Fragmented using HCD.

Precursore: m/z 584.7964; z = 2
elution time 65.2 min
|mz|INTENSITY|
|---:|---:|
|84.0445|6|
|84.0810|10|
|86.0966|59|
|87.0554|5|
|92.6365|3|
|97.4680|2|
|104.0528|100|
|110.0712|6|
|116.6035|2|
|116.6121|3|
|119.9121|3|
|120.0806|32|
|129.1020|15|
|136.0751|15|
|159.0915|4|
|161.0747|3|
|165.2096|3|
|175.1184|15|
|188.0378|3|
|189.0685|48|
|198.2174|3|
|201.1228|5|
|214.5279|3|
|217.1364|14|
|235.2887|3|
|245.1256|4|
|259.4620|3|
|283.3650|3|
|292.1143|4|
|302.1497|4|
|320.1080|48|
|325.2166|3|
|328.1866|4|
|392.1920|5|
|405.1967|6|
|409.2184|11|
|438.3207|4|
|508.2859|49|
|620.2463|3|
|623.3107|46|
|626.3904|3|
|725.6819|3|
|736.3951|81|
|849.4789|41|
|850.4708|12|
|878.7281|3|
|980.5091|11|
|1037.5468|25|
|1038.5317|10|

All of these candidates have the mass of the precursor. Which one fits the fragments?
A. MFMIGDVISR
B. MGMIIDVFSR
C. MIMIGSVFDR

B fits best. The matched b and y ions number 2 for A, 9 for B and 3 for C.

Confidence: 99%
Assignments: 86.0966 Imm-L/I, 104.0528 Imm-M, 120.0806 Imm-F, 161.0747 a2, 175.1184 y1, 189.0685 b2, 245.1256 y2-NH3, 292.1143 a3, 302.1497 int. GMI, 320.1080 b3, 328.1866 int. IDV, 392.1920 y3-NH3, 409.2184 y3, 508.2859 y4, 623.3107 y5, 736.3951 y6, 849.4789 y7, 1037.5468 y9